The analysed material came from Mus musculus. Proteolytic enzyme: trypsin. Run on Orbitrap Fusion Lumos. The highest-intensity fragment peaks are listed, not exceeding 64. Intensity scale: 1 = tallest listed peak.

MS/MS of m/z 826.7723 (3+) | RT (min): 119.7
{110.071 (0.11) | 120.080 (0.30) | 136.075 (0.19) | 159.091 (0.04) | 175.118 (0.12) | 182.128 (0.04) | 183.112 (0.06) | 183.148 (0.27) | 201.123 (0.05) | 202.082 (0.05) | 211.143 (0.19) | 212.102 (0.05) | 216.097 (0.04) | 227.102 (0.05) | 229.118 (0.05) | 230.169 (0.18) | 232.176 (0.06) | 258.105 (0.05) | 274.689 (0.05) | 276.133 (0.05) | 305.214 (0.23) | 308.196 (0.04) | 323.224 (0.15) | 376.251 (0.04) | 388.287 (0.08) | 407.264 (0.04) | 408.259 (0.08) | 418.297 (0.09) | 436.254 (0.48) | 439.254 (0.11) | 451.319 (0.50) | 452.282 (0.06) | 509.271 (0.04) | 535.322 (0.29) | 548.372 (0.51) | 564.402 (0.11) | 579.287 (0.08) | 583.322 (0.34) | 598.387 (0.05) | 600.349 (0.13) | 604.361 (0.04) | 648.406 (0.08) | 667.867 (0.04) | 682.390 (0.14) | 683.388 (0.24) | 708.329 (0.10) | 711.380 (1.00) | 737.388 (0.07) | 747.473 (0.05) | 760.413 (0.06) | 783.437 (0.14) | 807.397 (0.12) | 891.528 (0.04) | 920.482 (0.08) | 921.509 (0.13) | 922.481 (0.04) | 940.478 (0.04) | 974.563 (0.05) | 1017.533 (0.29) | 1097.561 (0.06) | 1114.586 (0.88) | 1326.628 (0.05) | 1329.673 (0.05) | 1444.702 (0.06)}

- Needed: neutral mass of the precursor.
  The neutral mass is 2477.295 Da, from (m/z − 1.00728) × 3.

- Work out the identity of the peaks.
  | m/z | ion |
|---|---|
| 175.118 | y1 |
| 579.287 | y4 |
| 708.329 | y5 |
| 807.397 | y6 |
| 920.482 | y7 |
| 1017.533 | y8 |
| 509.271 | y8++ |
| 1114.586 | y9 |
| 1329.673 | y11 |
| 1444.702 | y12 |
| 436.254 | b1 |
| 583.322 | b2 |
| 711.380 | b3 |
| 921.509 | b5 |
| 1097.561 | y9-NH3 |
| 408.259 | a1 |
| 683.388 | a3 |
| 183.148 | int(PL-CO) |
| 201.123 | int(LD-CO) |
| 211.143 | int(PL) |
| 216.097 | int(SQ) |
| 229.118 | int(LD) |
| 258.105 | int(EQ) |
| 276.133 | int(FQ) |
| 308.196 | int(PPL) |
| 407.264 | int(PPLV) |
| 439.254 | int(PLLD) |
| 452.282 | int(QPLL) |
| 120.080 | imm F |
| 305.214 | tag ion |

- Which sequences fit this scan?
  1. (+304.21)-MFQPLLDSQPPLVEQFER - 99%

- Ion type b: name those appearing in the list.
  b1, b2, b3 and b5.

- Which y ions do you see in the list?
  y1, y4, y5, y6, y7, y8, y9, y11 and y12.

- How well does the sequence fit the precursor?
  The theoretical value, m/z 826.7723, yields a relative error of +0.1 ppm.

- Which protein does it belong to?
  Retrotransposon Gag-like protein 3 (Rtl3, Q6P1Y1), residues 364 to 381.